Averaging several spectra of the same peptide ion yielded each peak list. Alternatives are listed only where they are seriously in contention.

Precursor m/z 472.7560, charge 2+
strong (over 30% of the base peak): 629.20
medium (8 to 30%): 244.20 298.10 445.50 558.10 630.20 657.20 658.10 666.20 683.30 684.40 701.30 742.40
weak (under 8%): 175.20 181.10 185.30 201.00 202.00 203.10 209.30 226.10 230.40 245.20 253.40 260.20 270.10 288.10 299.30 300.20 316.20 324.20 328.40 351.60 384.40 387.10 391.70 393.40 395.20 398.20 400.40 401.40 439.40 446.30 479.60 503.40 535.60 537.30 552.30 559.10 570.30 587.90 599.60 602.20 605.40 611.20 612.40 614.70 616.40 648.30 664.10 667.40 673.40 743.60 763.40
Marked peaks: y2 +PK (244.20) | y5 +NSI (558.10) | y6 +A (629.20) | y7 +I (742.40) | b2 +DS (203.10) | b3 +I (316.20) | b4 +A (387.10) | b7 +NSI (701.30) | y2-H2O (226.10) | y6-H2O (611.20) | b3-H2O (298.10) | b6-H2O (570.30) | b7-H2O (683.30) | a3 (288.10) | y5 isotope (559.10) | y6 isotope (630.20) | y7 isotope (743.60)
Best candidate: DSIANSIPK
Assignment confidence: 99%
Mods: none
Chemical formula: C40H69N11O15
Calculated monoisotopic mass: 943.4975 Da
Intensity explained: 56%
Order not fixed by the main ion series: D1-S2, N5-I7, P8-K9

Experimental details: This sample is of Schizosaccharomyces pombe origin. The fragmentation method was CID. MS2 resolution: low (0.5 m/z tolerance).